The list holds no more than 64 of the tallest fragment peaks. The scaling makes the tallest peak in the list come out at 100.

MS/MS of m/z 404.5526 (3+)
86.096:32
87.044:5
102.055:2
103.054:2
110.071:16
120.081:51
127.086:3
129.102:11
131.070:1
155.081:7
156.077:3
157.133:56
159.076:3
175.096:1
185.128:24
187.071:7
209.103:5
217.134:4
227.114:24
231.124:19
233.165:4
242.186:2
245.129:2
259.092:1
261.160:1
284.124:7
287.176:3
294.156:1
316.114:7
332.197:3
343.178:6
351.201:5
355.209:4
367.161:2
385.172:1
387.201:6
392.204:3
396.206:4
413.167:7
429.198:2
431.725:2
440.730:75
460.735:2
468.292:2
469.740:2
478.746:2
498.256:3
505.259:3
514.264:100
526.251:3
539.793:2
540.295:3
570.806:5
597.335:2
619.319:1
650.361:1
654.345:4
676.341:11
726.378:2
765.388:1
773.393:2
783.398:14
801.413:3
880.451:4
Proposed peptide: ALFPGEELKHA, 99%
Modifications: none | Precursor error: +1.1 ppm | Observed mass: 1210.636 Da
Ions assigned: 227.114: y2, 355.209: y3, 468.292: y4, 597.335: y5, 726.378: y6, 783.398: y7, 392.204: y7^2, 880.451: y8, 440.730: y8^2, 294.156: y8^3, 514.264: y9^2, 343.178: y9^3, 570.806: y10^2, 185.128: b2, 332.197: b3, 209.103: y2-18, 765.388: y7-18, 431.725: y8-18^2, 505.259: y9-18^2, 157.133: a2, 127.086: int(PG-28), 155.081: int(PG), 159.076: int(GE-28), 187.071: int(GE), 217.134: int(FP-28), 233.165: int(LF-28), 242.186: int(LK), 245.129: int(FP), 259.092: int(EE), 261.160: int(LF), 284.124: int(PGE), 316.114: int(GEE), 413.167: int(PGEE), 429.198: int(GEEL), 526.251: int(PGEEL), 654.345: int(PGEELK), 86.096: Imm-L/I, 102.055: Imm-E, 110.071: Imm-H, 120.081: Imm-F

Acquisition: Sample organism: Homo sapiens. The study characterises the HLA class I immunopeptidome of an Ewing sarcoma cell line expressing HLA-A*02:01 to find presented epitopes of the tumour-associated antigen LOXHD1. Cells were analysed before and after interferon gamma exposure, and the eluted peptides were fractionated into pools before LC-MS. Sample details: run type: fraction series; strain: SK-N-MC expressing HLA-A*02:01; material: cells; health: Ewing sarcoma; treatment: interferon gamma; dose: 100 IU/mL; time: 24 h; extract: HLA class I peptides (bb7.2 immunoprecipitation); fraction: 9. Prep note: protease digestion skipped. The mass spectrometer used was Orbitrap Fusion, with HCD as the fragmentation method.